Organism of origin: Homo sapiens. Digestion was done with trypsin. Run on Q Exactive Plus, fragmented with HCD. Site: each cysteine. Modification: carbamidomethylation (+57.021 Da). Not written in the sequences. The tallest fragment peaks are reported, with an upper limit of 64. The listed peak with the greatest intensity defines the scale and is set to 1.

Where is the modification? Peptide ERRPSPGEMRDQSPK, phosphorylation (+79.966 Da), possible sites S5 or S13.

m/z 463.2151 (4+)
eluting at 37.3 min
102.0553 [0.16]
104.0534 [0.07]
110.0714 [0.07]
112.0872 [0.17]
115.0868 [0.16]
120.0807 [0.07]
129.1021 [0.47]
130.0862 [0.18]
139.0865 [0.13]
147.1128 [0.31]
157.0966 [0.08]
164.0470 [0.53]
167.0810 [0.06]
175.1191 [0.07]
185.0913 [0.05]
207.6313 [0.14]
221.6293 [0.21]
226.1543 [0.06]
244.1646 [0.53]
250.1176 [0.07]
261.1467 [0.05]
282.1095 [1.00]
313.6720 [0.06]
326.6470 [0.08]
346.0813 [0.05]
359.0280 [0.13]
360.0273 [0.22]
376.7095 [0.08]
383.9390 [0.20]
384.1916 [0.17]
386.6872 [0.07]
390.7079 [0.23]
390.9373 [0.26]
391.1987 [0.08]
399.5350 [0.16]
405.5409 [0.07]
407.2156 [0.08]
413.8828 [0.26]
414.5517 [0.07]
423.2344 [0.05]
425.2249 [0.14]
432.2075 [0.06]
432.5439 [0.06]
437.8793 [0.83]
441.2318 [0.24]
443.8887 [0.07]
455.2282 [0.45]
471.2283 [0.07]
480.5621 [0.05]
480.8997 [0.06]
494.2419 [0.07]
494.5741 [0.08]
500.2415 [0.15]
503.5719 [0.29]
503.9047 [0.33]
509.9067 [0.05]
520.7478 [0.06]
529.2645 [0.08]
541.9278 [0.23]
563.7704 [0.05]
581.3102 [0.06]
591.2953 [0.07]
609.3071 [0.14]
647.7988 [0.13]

Putting the modification on S13 matches b7++ at 390.7079, b11+++ at 437.8793 and b8++ at 455.2282; putting it on S5 does not. Site: S13. Peptide: ERRPSPGEMRDQS[+79.9663]PK.

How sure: 0.99
Peak assignments: a1 (102.0553); immonium M (104.0534); immonium R-NH3 (112.0872); y1-H2O (129.1021); y1-NH3 (130.0862); y1 (147.1128); y3-H3PO4++ (157.0966); b3++ (221.6293); y2-H2O (226.1543); y2 (244.1646); b4-H2O++ (261.1467); b5++ (313.6720); b7++ (390.7079); b10+++ (399.5350); b3-NH3 (425.2249); b11+++ (437.8793); b8++ (455.2282); b12+++ (480.5621); b12+++ isotope (480.8997); b9++ (520.7478); y10-H3PO4++ (563.7704); b5-NH3 (609.3071); b11-NH3++ (647.7988)